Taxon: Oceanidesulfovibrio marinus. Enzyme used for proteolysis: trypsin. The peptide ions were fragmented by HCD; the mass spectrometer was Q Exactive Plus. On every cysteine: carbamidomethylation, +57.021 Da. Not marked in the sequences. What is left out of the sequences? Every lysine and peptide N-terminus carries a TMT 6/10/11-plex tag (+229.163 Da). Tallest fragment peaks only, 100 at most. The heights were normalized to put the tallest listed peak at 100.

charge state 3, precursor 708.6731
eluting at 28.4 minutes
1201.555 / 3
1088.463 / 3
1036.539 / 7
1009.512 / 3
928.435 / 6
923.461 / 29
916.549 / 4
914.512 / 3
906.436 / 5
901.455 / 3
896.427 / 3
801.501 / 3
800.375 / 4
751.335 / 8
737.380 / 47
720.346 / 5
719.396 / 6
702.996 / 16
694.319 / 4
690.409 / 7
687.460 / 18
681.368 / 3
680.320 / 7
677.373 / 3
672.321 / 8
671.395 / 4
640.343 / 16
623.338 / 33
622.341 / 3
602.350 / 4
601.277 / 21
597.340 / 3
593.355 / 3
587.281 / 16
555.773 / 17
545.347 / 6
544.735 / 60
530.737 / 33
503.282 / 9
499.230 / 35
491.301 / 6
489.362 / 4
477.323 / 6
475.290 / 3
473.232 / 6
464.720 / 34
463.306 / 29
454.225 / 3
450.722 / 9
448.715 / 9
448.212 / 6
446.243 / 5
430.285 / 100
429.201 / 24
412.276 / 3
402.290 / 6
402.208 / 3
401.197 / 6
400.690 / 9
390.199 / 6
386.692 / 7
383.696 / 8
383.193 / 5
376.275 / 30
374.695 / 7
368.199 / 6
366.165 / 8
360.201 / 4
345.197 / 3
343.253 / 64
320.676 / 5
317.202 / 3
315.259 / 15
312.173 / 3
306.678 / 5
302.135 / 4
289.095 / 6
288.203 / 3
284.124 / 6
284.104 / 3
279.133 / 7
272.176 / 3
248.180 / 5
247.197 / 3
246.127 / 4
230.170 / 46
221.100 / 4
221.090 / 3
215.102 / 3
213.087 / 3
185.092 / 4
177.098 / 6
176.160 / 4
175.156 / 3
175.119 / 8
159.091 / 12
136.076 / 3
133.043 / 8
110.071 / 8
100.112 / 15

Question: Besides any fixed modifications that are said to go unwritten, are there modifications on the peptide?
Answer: No modifications to list.

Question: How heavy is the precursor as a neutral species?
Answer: A neutral mass of 2122.997 Da follows from (m/z − 1.00728) × 3.

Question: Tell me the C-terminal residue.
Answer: It is lysine (K).

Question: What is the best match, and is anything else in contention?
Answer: CIHCGACLWNCSK - confident

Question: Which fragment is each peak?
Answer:
- y1, 376.275
- y2, 463.306
- y3, 623.338
- y3++, 312.173
- y4, 737.380
- y5, 923.461
- y6, 1036.539
- b1, 390.199
- b2, 503.282
- b3, 640.343
- b3++, 320.676
- b4, 800.375
- b4++, 400.690
- b5++, 429.201
- b6, 928.435
- b6++, 464.720
- b7, 1088.463
- b7++, 544.735
- b8, 1201.555
- b8++, 601.277
- b9++, 694.319
- b10++, 751.335
- y5-NH3, 906.436
- a2, 475.290
- precursor-NH3+++, 702.996
- internal-CGA, 289.095
- immonium H, 110.071
- immonium C(cam), 133.043
- immonium W, 159.091
- intact tag, 230.170

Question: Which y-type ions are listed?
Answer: y1, y2, y3, y4, y5 and y6.

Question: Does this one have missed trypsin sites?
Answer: Zero missed sites.

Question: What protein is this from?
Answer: Electron transfer flavoprotein-ubiquinone oxidoreductase (E8L03_08905, A0ABX6NM05), residues 569 to 581; number of other genes with the same peptide: 1.

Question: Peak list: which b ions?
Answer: b1, b2, b3, b4, b5, b6, b7, b8, b9 and b10.